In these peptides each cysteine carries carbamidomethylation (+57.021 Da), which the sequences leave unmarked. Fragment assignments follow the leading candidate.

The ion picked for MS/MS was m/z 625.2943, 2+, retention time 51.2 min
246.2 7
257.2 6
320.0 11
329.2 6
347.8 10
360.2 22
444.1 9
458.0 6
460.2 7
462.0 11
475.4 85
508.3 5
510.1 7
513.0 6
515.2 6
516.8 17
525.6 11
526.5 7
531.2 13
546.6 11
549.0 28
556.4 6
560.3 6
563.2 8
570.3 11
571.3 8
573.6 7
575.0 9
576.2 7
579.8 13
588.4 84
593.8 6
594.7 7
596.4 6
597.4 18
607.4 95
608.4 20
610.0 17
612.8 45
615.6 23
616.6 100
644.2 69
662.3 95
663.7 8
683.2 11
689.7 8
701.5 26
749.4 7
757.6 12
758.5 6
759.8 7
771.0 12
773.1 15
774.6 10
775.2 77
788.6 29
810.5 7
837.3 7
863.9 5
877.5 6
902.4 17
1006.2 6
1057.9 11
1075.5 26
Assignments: 246.2 y2 | 360.2 y3 | 475.4 y4 | 588.4 y5 | 701.5 y6 | 788.6 y7 | 902.4 y8 | 525.6 y9++ | 462.0 b4 | 662.3 b6 | 775.2 b7 | 1075.5 b10 | 570.3 y5-H2O | 444.1 b4-H2O | 531.2 b5-H2O | 644.2 b6-H2O | 320.0 a3 | 616.6 precursor-H2O++
Rank 1: (+27.99)-GDFNSLLDNAR 90%
Modifications: formylation on the N-terminus | Formula: C52H80N16O20 | Theoretical neutral mass: 1248.5735 Da | Mass error: +0.5 ppm | Matched intensity: 56% | Precursor neutral mass: 1248.574 Da | Residues the ladder does not order: G1-D2

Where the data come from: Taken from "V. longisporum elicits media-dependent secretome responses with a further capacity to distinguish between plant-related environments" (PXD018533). organism=Verticillium longisporum. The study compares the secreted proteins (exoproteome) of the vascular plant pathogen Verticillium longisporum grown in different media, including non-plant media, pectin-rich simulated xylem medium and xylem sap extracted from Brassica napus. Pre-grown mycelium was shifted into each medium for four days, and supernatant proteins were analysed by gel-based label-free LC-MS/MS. Sample conditions: strain: Vl43; material: culture supernatant (exoproteome); medium: simulated xylem medium; time: 4 days in test medium after 4 days pre-culture. Enzymatic digestion was performed using trypsin. Spectra were acquired by CID fragmentation; the instrument was LTQ Orbitrap Velos. Fragment m/z values are accurate only to about 0.5.